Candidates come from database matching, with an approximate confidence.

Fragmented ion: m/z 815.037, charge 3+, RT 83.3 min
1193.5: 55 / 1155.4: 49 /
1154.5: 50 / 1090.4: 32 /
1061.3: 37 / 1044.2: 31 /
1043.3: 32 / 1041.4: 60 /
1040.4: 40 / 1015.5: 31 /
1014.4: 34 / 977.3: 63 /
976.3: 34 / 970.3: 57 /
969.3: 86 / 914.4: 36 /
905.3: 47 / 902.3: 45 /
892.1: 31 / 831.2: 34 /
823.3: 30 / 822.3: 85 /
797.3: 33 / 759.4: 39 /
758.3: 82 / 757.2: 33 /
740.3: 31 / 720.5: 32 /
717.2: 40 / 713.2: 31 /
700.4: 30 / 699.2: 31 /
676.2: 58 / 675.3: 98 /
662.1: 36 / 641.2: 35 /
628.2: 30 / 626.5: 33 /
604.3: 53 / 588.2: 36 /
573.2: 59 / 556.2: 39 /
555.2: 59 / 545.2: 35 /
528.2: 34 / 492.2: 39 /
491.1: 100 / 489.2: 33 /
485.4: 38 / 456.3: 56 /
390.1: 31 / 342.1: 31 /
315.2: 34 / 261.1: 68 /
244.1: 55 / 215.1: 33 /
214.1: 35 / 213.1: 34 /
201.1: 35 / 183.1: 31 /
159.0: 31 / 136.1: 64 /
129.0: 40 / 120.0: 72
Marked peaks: 261.1 [y3], 390.1 [y4], 491.1 [y5], 604.3 [y6], 675.3 [y7], 822.3 [y8], 969.3 [y9], 1040.4 [y10], 1154.5 [y11], 573.2 [b5], 717.2 [b7], 1061.3 [b10], 129.0 [y1-H2O], 120.0 [Imm-F], 492.2 [y5 13C], 823.3 [y8 13C], 970.3 [y9 13C]
Interpretation: ETENVGSSQEVENAFM(ox)ALTEGGK
Reliability: very high, 99%
PTMs: oxidation on M16
Calculated monoisotopic mass: 2442.0857 Da
Backbone bonds with an ion: 12 of 22
From protein: Spectrin alpha chain (A0A913XIN2)
Residues: 2339-2361
Protein's organism: Exaiptasia diaphana
Precursor neutral mass: 2442.089 Da

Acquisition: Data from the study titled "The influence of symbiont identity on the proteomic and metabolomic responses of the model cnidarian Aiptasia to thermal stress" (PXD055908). The sample derives from Exaiptasia diaphana. Conditions of this sample: material: host tissue fraction (symbionts removed). Digested with trypsin. Peptides were fragmented with HCD and the spectra were recorded on Orbitrap Fusion Lumos. Fragment m/z values are accurate only to about 0.5.